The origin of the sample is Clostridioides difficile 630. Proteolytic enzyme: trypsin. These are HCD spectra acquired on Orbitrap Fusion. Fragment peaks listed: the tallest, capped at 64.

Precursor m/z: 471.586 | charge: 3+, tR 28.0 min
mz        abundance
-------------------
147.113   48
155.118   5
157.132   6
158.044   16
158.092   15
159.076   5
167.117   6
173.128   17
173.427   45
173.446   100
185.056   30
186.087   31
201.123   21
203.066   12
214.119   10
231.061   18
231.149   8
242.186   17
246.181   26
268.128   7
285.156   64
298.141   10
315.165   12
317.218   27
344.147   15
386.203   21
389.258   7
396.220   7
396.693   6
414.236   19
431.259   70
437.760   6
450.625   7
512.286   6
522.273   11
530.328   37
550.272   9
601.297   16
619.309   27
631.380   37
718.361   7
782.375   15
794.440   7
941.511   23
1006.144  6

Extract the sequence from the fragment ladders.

The precursor at m/z 471.586, charge 3+, has a neutral mass of 1411.736 Da.

For the y series, read from the C-terminus and start from water plus a proton (19.018):
y1 147.113: +128.095 = K
y2 246.181: +99.068 = V
y3 317.218: +71.037 = A
y4 431.259: +114.041 = N
y5 530.328: +99.069 = V
y6 631.380: +101.052 = T
y7 794.440: +163.060 = Y
y8 941.511: +147.071 = F
From the last y ion to the whole peptide (MH+): 471.23 = a gap of unknown composition

In the b series, reading runs from the N-terminus and begins at a proton (1.007):
b2 231.061: +230.054 = a gap consistent with D + D
b3 344.147: +113.086 = L/I
b5 619.309: +275.162 = tentatively F + K, order unknown
b6 782.375: +163.066 = Y

b 344.147 plus y 941.511 differs from the neutral mass plus two protons by 128.09 = K

These steps get as far as <230.054>LKFYTVNAVK, leaving the gaps open. Leu and Ile weigh the same, so both are written L.

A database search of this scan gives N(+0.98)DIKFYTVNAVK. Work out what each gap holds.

Gap 230.054 -> N(+0.98)D (230.054)
The peptide's calculated mass is 1411.735 Da.

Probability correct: 0.98
Annotated peaks:
147.113	y1+
158.092	int NA-CO
173.128	int TV-CO
186.087	int NA
201.123	int TV
203.066	a2+
214.119	int VN
231.061	b2+
242.186	int IK
246.181	y2+
285.156	int VNA
315.165	int TVN
317.218	y3+
344.147	b3+
386.203	int TVNA
414.236	y4-NH3+
431.259	y4+
530.328	y5+
601.297	b5-H2O+
619.309	b5+
631.380	y6+
782.375	b6+
794.440	y7+
941.511	y8+